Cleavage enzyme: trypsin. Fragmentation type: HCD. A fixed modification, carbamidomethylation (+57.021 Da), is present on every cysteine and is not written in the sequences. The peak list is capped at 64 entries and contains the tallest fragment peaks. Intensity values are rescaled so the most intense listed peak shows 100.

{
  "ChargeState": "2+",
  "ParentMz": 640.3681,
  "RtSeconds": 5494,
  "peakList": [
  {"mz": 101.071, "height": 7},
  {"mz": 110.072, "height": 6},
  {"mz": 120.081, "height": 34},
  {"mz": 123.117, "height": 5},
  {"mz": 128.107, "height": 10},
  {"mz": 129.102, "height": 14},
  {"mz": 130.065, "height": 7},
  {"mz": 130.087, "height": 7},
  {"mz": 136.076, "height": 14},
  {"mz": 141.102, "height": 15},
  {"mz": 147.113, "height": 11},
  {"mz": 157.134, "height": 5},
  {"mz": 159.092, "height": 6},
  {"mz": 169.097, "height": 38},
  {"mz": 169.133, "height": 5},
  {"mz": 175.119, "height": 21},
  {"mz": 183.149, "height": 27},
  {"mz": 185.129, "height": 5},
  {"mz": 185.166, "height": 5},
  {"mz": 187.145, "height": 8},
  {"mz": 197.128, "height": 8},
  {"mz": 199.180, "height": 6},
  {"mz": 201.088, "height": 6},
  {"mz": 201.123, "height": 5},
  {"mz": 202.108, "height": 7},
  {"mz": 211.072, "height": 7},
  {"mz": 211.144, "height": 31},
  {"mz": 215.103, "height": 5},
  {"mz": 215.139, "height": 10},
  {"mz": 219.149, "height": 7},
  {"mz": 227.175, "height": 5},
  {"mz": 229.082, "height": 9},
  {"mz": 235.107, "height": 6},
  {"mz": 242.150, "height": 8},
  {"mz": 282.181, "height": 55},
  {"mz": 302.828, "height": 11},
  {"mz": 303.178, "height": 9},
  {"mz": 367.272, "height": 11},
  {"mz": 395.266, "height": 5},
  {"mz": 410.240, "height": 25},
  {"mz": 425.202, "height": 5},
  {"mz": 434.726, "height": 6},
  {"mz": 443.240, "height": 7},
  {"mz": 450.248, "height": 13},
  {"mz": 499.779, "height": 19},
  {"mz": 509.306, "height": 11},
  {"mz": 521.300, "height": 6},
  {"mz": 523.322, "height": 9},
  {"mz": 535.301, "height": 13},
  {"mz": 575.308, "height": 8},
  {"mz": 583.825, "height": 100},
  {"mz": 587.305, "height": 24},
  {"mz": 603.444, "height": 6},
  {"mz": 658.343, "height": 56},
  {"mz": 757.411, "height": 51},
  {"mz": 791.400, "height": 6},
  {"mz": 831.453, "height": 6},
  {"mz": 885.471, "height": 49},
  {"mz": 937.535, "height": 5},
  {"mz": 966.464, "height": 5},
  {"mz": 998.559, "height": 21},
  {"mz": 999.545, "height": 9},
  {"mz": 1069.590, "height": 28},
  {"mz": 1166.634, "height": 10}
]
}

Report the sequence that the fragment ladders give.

The precursor at m/z 640.3681 with charge 2+ has a neutral mass of 1278.722 Da.

y series, C-terminal residue first, counted from water plus a proton (19.018):
y1 175.119: +156.101 = R
y2 303.178: +128.059 = Q
y3 450.248: +147.070 = F
y4 587.305: +137.057 = H
y5 658.343: +71.038 = A
y6 757.411: +99.068 = V
y7 885.471: +128.060 = Q
y8 998.559: +113.088 = L/I
y9 1069.590: +71.031 = A
y10 1166.634: +97.044 = P
Final y -> MH+: 113.09 = L/I

Beginning at a proton (1.007), read the b ions from the N-terminus:
b2 211.144: +210.137 = a gap consistent with L/I + P
b3 282.181: +71.037 = A
b4 395.266: +113.085 = L/I
b5 523.322: +128.056 = Q

IPALQVAHFQR, calculated mass 1278.720 Da, is the peptide that was matched. These steps cannot tell L from I.

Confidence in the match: firm
Fragment annotation: 583.825 -> y10++, 658.343 -> y5, 282.181 -> b3, 757.411 -> y6, 885.471 -> y7, 169.097 -> int. PA, 120.081 -> imm. F, 211.144 -> b2, 1069.590 -> y9, 183.149 -> a2, 410.240 -> int. PALQ, 587.305 -> y4, 175.119 -> y1, 998.559 -> y8, 499.779 -> y8++, 141.102 -> int. PA-CO, 450.248 -> y3, 535.301 -> y9++, 367.272 -> a4, 509.306 -> int. PALQV, 1166.634 -> y10, 303.178 -> y2, 523.322 -> b5, 242.150 -> int. LQ, 575.308 -> y10-NH3++, 443.240 -> y7++, 101.071 -> imm. Q, 110.072 -> imm. H, 434.726 -> y7-NH3++, 395.266 -> b4, 157.134 -> int. AL-CO, 185.129 -> int. AL